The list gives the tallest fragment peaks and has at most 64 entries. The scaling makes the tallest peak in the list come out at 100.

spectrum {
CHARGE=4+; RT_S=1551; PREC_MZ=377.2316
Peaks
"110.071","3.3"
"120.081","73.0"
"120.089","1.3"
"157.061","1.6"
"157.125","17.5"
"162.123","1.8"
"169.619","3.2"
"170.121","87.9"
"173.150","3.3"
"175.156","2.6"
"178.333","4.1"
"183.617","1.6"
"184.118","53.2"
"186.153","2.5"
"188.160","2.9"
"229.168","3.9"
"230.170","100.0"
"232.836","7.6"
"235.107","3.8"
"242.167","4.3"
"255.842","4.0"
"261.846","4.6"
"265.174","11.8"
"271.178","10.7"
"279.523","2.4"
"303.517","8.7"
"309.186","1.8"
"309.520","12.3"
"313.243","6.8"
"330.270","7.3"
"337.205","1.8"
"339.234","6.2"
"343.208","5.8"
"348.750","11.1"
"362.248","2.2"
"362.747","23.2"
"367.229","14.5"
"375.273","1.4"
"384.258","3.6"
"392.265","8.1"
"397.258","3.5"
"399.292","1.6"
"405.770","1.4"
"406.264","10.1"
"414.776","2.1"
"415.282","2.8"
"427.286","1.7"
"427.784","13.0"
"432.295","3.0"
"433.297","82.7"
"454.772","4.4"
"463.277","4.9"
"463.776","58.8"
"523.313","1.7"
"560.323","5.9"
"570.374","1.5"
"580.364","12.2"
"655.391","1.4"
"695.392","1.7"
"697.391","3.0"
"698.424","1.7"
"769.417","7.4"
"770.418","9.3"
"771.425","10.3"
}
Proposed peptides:
#1 [TMT6plex]-HK[TMT6plex]SDFGK[TMT6plex] (fairly high)
PTMs: a TMT 6/10/11-plex tag on the N-terminus, a TMT 6/10/11-plex tag on K2 and a TMT 6/10/11-plex tag on K7 | Chemical formula: C60[13C]12H115N14[15N]3O17 | Theoretical neutral mass: 1504.8970 Da | Mass error: +0.2 ppm | Share of listed intensity explained: 62% | Bonds covered: 5 of 6 | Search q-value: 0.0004 | From protein: Calreticulin (CALR, P27797) | Organism: Homo sapiens | Precursor neutral mass: 1504.897 Da | Stretches of unproven order: G6-K7
Ions assigned:
mz,ion
110.071,immonium H
120.081,immonium F
184.118,b1 2+
230.170,cleaved tag
242.167,b2 3+
271.178,b3 3+
309.520,b4 3+
339.234,a1
362.747,b2 2+
367.229,b1
397.258,b3-H2O 2+
406.264,b3 2+
433.297,y2
454.772,b4-H2O 2+
463.776,b4 2+
560.323,internal K[TMT6plex]SD
580.364,y3
695.392,y4

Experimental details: This sample is of Homo sapiens origin. Digestion was done with trypsin. MS/MS on Orbitrap Fusion Lumos, fragmentation by HCD.